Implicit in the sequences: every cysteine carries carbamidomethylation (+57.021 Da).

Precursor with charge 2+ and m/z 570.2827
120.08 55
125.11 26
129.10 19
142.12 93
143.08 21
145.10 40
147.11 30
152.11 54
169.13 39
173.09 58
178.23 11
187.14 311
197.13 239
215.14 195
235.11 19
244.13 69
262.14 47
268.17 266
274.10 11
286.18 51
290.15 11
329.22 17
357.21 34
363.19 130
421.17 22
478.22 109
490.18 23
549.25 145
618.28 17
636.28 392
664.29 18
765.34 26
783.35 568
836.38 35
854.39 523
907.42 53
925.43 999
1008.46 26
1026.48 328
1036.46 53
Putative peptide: LTAAFSADTDK
Match confidence: near certain
Also possible: none
Elemental formula: C49H78N12O19 | Theoretical neutral mass: 1138.5506 Da | Backbone bonds with an ion: 10 of 10 | Protein: Pescadillo homolog (LOC113491694, A0A7E5V8J5) | Location: 252-262 | Organism: Trichoplusia ni | Stretches of unproven order: none
Marked peaks: 120.08 imm. F; 129.10 y(1)-H2O; 143.08 int. AA; 145.10 int. TA-CO; 147.11 y(1); 173.09 int. TA; 187.14 a(2); 197.13 b(2)-H2O; 215.14 b(2); 235.11 int. FS; 244.13 y(2)-H2O; 262.14 y(2); 268.17 b(3)-H2O; 274.10 int. SAD; 286.18 b(3); 290.15 int. AAF; 329.22 a(4); 357.21 b(4); 363.19 y(3); 421.17 int. FSAD; 478.22 y(4); 549.25 y(5); 618.28 y(6)-H2O; 636.28 y(6); 765.34 y(7)-H2O; 783.35 y(7); 836.38 y(8)-H2O; 854.39 y(8); 907.42 y(9)-H2O; 925.43 y(9); 1008.46 y(10)-H2O; 1026.48 y(10)

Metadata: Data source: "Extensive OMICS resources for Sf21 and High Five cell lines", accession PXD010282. The study covers Spodoptera frugiperda and Trichoplusia ni. Sample details: strain: High Five; material: cells; extract: tryptic peptides, high pH reversed-phase prefractionated; method: MaxQuant Andromeda peak list, HCD FTMS. Cleavage enzyme: trypsin. These are deconvoluted peaks, so an ion of higher charge, the precursor included, can appear at its 1+ m/z.